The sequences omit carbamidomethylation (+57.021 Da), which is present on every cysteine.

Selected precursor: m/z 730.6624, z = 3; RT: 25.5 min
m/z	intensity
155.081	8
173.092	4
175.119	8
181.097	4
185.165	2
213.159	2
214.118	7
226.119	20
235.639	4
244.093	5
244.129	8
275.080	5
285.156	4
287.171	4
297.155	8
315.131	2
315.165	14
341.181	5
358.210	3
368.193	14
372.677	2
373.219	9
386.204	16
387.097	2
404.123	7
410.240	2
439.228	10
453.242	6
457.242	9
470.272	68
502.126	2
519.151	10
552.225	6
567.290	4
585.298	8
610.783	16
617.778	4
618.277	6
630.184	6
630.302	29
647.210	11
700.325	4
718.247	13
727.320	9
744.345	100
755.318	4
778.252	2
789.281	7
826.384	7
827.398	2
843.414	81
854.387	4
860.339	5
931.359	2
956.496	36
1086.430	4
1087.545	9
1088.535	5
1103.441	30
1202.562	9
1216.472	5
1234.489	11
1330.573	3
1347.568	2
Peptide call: ATAAAAQDCQDMLVNCPPTR
Match confidence: secure, 99%
Other possibilities: n/a
Elemental formula: C87H144N28O32S3 | Theoretical neutral mass: 2188.9664 Da | Mass error: -0.5 ppm | Bonds covered: 16 of 19 | Observed mass: 2188.965 Da | Residues the ladder does not order: A1-T2, C9-Q10, P18-T19
Peak annotations: y1 at 175.119, y3 at 373.219, y4 at 470.272, y4 2+ at 235.639, y5 at 630.302, y6 at 744.345, y6 2+ at 372.677, y7 at 843.414, y8 at 956.496, y9 at 1087.545, y10 at 1202.562, b2 at 173.092, b3 at 244.129, b4 at 315.165, b5 at 386.204, b6 at 457.242, b7 at 585.298, b8 at 700.325, b11 at 1103.441, b12 at 1234.489, b13 at 1347.568, y4-NH3 at 453.242, y6-NH3 at 727.320, y7-NH3 at 826.384, b2-H2O at 155.081, b3-H2O at 226.119, b4-H2O at 297.155, b5-H2O at 368.193, b6-H2O at 439.228, b7-H2O at 567.290, b12-H2O at 1216.472, a4 at 287.171, a5 at 358.210, internal LV-CO at 185.165, internal LV at 213.159, internal VN at 214.118, internal QD at 244.093, internal NC at 275.080, internal AAAA at 285.156, internal AQD at 315.131, internal QDC at 404.123, internal DCQD at 519.151

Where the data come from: The sample originates from Nezara viridula. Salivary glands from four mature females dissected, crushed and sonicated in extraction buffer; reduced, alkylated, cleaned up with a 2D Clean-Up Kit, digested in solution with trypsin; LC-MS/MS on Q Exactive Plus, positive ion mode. The sample: material: salivary glands; sex and stage: mature female; extract: soluble protein extract, trypsin digest. Digestion was done with trypsin. Mass spectrometer: Q Exactive Plus.